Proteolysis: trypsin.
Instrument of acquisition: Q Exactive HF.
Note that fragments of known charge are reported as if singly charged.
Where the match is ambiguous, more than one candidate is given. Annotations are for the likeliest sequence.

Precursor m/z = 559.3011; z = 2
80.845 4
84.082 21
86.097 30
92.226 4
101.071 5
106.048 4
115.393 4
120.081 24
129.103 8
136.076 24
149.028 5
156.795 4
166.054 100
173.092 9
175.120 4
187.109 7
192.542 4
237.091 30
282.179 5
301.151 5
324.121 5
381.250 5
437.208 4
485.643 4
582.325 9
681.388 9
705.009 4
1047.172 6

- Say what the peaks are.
  166.054 y1 +M(+15.99)
237.091 y2 +A
324.121 y3 +S
437.208 y4 +L
301.151 b3 +KGD
582.325 b6 +PLA
681.388 b7 +V
173.092 y2-CH4SO
282.179 int. PLA
381.250 int. PLAV
84.082 imm(K-NH3)
86.097 imm(L/I)

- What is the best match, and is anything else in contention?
  KGDPLAVLSAM(+15.99)
Confidence: 99%

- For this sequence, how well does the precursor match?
  The error is +2.5 ppm, given a calculated m/z of 559.2997.

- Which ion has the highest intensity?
  The peak at m/z 166.054 is assigned to y1, which represents the last residue (M), charge 1+.